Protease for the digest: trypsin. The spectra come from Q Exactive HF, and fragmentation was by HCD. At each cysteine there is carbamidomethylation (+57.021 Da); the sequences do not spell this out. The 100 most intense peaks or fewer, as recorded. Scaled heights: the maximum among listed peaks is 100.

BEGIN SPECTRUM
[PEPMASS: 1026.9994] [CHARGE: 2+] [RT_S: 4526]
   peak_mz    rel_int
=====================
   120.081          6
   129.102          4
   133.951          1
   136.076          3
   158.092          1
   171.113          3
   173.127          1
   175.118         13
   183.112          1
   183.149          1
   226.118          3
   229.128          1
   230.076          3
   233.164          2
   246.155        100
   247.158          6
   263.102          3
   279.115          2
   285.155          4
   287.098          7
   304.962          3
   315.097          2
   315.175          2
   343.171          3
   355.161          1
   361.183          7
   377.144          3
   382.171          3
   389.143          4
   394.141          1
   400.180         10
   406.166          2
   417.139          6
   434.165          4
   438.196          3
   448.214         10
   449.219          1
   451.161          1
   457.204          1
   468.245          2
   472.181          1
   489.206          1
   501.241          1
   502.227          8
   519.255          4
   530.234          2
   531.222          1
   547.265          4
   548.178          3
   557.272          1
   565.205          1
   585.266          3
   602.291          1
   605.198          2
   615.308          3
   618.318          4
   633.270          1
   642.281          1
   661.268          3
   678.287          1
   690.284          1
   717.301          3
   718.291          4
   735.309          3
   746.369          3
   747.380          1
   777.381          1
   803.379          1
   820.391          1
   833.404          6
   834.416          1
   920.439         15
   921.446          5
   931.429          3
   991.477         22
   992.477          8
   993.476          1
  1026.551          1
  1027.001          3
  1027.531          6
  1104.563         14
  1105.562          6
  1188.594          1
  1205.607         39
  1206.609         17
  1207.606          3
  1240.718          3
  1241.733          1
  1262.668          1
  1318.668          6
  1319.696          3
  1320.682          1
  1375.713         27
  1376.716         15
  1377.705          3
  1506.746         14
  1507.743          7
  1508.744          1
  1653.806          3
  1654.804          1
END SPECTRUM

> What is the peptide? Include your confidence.
LGNDFMGITLASSQAVSN[Deamidated]AR, fairly confident

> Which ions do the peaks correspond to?
175.118  y1
246.155  y2
361.183  y3
448.214  y4
618.318  y6
746.369  y7
833.404  y8
920.439  y9
991.477  y10
1104.563  y11
1205.607  y12
1375.713  y14
1653.806  y16
171.113  b2
285.155  b3
400.180  b4
678.287  b6
735.309  b7
158.092  y1-NH3
229.128  y2-NH3
343.171  y3-H2O
382.171  b4-H2O
661.268  b6-NH3
717.301  b7-H2O
718.291  b7-NH3
931.429  b9-H2O
1027.001  parent^2
230.076  internal-ND
263.102  internal-DF
279.115  internal-FM
287.098  internal-GND
377.144  internal-NDF
394.141  internal-DFM
434.165  internal-GNDF
449.219  internal-FMGI
451.161  internal-DFMG
120.081  imm. F
247.158  y2+i
921.446  y9+i
992.477  y10+i
993.476  y10+2i
1105.562  y11+i
1206.609  y12+i
1207.606  y12+2i
1376.716  y14+i
1654.804  y16+i

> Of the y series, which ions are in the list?
y1, y2, y3, y4, y6, y7, y8, y9, y10, y11, y12, y14 and y16.

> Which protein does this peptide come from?
Glyoxalase domain-containing protein 4 (Glod4, Q9CPV4), residues 82 to 101.

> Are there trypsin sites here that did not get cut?
Missed sites: 0.

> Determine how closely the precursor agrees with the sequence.
The calculated value is m/z 1027.0046, and the resulting error is -5.0 ppm.